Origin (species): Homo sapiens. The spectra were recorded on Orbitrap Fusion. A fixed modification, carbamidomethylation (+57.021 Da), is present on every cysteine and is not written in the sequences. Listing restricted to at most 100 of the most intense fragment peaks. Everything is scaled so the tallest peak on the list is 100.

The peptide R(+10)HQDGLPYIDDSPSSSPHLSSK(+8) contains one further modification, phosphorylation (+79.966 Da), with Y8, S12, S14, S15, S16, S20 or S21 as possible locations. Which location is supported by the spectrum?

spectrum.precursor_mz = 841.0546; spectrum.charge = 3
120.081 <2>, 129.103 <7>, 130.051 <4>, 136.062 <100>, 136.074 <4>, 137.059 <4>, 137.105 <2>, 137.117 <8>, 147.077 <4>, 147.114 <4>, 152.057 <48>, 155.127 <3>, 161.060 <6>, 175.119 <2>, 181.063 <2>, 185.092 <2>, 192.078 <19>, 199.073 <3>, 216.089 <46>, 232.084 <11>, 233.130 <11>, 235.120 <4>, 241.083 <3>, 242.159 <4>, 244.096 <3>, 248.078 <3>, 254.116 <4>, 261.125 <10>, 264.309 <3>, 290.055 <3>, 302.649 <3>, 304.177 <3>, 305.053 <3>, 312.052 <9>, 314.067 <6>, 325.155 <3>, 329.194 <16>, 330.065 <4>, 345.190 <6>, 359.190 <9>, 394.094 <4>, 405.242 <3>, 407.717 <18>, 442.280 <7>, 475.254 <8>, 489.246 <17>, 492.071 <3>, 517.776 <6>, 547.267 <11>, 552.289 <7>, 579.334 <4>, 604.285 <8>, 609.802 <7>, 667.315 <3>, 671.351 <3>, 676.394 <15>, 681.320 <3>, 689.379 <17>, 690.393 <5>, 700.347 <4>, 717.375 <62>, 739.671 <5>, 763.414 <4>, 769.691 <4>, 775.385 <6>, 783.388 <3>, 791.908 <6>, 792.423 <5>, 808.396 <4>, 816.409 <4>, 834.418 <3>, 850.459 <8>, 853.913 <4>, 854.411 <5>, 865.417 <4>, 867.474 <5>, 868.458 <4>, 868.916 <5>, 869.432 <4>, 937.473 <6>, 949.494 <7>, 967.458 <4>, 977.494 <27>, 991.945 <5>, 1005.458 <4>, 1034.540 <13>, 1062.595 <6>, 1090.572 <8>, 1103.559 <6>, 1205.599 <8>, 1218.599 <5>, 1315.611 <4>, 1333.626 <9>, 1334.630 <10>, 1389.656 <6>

Checked against y10^2 at 517.776, y9 at 937.473 and y10 at 1034.540: S12 fits, no fit for S14. y10^2 at 517.776, y8 at 850.459 and y10 at 1034.540 can be explained by S12 but not by S15. Compatible with b8^2 at 489.246, b8 at 977.494 and b10 at 1205.599: S12. Not compatible: Y8. S12 is the modified position, so the peptide reads R(+10)HQDGLPYIDDS(ph)PSSSPHLSSK(+8).

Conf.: 0.99
Identified fragments: [(136.074, "imm(Y)"), (137.117, "y1-H2O"), (155.127, "y1"), (242.159, "y2"), (302.649, "b5^2"), (304.177, "b2"), (329.194, "y3"), (359.190, "b6^2"), (407.717, "b7^2"), (442.280, "y4"), (489.246, "b8^2"), (517.776, "y10^2"), (547.267, "b4"), (552.289, "y11-H3PO4^2"), (579.334, "y5"), (604.285, "b5"), (609.802, "y12-H3PO4^2"), (667.315, "y13-H3PO4^2"), (676.394, "y6"), (689.379, "a6"), (690.393, "a6 M+1"), (700.347, "b6-NH3"), (717.375, "b6"), (763.414, "y7"), (808.396, "parent-H3PO4^3"), (850.459, "y8"), (853.913, "y16-H3PO4^2"), (854.411, "y16-H3PO4^2 M+1"), (937.473, "y9"), (949.494, "a8"), (977.494, "b8"), (1034.540, "y10"), (1090.572, "b9"), (1103.559, "y11-H3PO4"), (1205.599, "b10"), (1218.599, "y12-H3PO4"), (1333.626, "y13-H3PO4"), (1334.630, "y13-H3PO4 M+1"), (1389.656, "b12-H3PO4")]